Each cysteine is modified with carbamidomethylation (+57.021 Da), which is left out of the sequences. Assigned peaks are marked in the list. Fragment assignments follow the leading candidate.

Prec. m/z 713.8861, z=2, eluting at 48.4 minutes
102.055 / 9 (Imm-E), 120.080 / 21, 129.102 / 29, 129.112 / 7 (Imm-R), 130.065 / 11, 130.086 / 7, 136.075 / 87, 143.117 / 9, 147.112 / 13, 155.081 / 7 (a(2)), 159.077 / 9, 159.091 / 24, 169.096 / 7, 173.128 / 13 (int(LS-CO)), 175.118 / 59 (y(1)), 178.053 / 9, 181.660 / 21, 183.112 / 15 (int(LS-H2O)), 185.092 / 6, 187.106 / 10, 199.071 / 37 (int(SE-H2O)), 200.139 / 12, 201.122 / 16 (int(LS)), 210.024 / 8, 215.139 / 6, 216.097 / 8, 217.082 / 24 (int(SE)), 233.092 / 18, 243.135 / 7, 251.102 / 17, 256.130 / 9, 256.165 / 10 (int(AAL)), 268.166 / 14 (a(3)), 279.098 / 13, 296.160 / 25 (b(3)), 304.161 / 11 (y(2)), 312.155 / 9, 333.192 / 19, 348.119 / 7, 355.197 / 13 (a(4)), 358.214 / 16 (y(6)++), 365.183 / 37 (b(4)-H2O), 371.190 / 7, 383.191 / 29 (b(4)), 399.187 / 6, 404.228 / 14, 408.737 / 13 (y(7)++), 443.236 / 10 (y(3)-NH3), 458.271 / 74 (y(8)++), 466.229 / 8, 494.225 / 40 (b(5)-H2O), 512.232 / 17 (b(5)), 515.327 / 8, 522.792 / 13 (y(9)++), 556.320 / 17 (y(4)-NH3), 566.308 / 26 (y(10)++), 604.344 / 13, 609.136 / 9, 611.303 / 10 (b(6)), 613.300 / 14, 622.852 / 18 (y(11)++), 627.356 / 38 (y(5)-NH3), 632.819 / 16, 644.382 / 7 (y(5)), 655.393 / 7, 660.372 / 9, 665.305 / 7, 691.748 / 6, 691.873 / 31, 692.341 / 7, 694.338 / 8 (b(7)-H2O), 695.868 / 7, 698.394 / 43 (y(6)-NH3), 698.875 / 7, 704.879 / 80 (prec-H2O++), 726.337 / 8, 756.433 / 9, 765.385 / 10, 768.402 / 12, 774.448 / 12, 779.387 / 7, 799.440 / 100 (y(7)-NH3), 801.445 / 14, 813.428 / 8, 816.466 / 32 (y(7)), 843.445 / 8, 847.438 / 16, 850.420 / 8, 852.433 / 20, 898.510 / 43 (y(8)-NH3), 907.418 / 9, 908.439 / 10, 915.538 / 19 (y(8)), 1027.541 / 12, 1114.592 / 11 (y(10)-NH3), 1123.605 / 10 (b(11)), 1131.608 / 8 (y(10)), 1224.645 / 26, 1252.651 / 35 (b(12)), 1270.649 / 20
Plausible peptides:
  [Gln->pyro-Glu]-QALSEVTAALRER, high
Mods: cyclisation to pyroglutamate on the N-terminus
Molecular formula: C60H103N19O21
Monoisotopic mass: 1425.7576 Da
Mass error: +0.0 ppm
Intensity explained: 56%
Cleavages seen: 9 of 12
Protein: Stromal interaction molecule 1 (Stim1, P70302)
Organism: Mus musculus
Order taken from the database: Q1-A2, A9-R11

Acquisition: The sample analysed here came from Mus musculus. The sample: material: keratinocytes; genotype: Cre-inducible TurboID-MAP3K1 transgenic. Cleavage enzyme: trypsin. Recorded with HCD fragmentation (instrument: Orbitrap Eclipse).